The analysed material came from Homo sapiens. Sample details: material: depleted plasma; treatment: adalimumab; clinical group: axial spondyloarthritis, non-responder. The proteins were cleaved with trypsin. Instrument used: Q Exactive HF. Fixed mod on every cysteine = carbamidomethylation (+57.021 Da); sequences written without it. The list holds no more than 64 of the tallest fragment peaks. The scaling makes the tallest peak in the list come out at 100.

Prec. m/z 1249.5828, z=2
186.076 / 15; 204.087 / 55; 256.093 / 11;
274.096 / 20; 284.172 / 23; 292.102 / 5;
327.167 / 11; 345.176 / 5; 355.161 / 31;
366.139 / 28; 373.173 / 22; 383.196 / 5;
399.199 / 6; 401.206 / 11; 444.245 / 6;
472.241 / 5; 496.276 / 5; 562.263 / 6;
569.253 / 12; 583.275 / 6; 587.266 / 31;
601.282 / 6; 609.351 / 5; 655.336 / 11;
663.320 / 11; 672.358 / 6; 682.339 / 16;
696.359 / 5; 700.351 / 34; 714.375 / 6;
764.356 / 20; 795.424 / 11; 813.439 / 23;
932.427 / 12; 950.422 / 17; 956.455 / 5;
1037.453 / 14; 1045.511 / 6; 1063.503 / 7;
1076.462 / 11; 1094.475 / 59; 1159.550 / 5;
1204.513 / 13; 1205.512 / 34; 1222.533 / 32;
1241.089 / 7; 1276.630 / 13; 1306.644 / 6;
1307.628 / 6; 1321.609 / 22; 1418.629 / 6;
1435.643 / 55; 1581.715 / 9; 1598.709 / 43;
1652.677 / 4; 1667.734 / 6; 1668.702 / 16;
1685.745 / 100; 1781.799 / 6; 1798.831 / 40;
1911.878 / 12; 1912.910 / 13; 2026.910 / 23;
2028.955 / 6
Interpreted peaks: y2 284.172; y3 399.199; y4 562.263; y6 764.356; y8 950.422; y9 1037.453; y10 1094.475; y11 1222.533; y12 1321.609; y13 1435.643; y14 1598.709; y15 1685.745; y16 1798.831; y17^2 956.455; y19^2 1063.503; b4 373.173; b5 472.241; b6 587.266; b7 700.351; b8 813.439; b12 1276.630; y10-18 1076.462; y11-18 1204.513; y11-17 1205.512; y13-17 1418.629; y15-18 1667.734; y15-17 1668.702; y16-17 1781.799; b3-18 256.093; b4-18 355.161; b6-18 569.253; b7-18 682.339; b8-18 795.424; b10-18 1045.511; a4 345.176; a5 444.245; a7 672.358; int DSVV 401.206
Peptide candidates:
- ADSVVDLLSYNVQGSGETTYDHK (very high, 99%)
Modifications: none
Elemental formula: C107H164N28O41
Protein: Apolipoprotein B-100 (APOB, P04114)
Taxon: Homo sapiens
Stretches of unproven order: A1-V4, G16-E17, H22-K23